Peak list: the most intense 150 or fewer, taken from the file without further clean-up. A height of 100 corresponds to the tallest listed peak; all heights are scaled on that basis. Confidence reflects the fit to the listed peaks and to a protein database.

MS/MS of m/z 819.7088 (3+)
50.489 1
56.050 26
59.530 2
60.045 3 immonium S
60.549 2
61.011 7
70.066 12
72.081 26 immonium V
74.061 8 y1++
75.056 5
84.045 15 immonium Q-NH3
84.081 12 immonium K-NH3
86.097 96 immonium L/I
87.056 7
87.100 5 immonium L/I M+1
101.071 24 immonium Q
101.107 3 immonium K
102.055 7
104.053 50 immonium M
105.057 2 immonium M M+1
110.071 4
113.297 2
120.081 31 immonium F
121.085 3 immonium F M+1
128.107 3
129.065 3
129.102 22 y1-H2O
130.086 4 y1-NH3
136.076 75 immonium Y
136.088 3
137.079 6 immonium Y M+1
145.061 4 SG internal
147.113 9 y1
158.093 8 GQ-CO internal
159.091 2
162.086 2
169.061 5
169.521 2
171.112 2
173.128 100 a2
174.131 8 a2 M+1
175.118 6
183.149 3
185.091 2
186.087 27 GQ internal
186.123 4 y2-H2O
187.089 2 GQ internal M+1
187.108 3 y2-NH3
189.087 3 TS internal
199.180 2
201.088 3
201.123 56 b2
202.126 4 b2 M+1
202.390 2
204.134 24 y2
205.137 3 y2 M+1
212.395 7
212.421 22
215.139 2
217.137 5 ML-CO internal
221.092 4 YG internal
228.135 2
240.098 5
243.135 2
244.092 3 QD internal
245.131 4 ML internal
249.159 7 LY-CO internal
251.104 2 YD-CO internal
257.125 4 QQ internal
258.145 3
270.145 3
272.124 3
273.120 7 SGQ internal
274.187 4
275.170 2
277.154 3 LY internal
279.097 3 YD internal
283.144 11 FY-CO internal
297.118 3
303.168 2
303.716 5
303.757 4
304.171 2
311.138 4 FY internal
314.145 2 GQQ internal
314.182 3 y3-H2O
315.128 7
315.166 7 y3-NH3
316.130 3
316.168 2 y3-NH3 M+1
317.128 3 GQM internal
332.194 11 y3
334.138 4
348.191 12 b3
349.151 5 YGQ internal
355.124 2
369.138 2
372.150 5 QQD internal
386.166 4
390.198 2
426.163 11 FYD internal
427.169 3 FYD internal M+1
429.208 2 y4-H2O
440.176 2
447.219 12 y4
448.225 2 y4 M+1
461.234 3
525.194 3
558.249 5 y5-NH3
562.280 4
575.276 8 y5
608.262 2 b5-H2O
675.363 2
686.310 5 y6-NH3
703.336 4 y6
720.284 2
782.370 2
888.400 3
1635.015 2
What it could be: {"TVFYDYTSGQMLYGQQQDQGK": "90%"}
Intensity explained: 77%
Cleavages seen: 8 of 20
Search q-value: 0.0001
Protein: Glucan-binding domain (YG repeat) (R53137_KAKDMLNK_00481, A0ABM9MR43)
Location: 241-261
Neutral mass: 2456.105 Da
Stretches of unproven order: T1-V2, Y4-Q15

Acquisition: The sample originates from Fructobacillus tropaeoli. Digest: trypsin. Setup: Q Exactive HF, HCD.